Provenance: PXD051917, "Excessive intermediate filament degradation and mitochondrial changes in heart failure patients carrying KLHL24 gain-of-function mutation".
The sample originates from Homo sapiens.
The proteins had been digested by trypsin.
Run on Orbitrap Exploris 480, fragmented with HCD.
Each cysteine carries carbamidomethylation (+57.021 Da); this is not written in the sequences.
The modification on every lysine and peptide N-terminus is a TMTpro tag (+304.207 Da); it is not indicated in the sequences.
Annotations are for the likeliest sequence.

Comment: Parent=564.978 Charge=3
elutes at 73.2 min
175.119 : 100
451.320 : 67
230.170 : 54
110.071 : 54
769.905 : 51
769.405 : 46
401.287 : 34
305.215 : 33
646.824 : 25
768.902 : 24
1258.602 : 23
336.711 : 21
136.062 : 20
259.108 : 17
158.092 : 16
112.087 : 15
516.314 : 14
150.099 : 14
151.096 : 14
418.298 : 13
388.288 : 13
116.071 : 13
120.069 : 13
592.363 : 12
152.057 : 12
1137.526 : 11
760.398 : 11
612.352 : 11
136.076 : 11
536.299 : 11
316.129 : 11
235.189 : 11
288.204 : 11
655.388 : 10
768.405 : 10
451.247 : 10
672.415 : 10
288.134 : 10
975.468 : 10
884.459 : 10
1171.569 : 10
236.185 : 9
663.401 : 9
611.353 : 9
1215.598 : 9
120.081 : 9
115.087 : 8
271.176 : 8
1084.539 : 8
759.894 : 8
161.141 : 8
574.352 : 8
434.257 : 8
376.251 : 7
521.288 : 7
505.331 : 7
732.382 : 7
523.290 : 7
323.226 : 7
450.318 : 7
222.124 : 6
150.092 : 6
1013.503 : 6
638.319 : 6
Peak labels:
175.119 y1 +R
288.204 y2 +L
401.287 y3 +I
516.314 y4 +D
672.415 y5 +R
336.711 y5^2+
451.247 y7^2+ +ND
638.319 y11^2+
418.298 b1 +L
505.331 b2 +S
592.363 b3 +S
663.401 b4 +A
646.824 b9^2+
158.092 y1-NH3
271.176 y2-NH3
655.388 y5-NH3
884.459 y7-NH3
1013.503 y8-NH3
1084.539 y9-NH3
1171.569 y10-NH3
1258.602 y11-NH3
574.352 b3-H2O
112.087 imm(R-NH3)
305.215 tag ion
Best candidate: LSSAENDRDILR [99%]
PTMs: only the fixed ones
Calculated monoisotopic mass: 1691.9127 Da
Order not fixed by the main ion series: N6-D7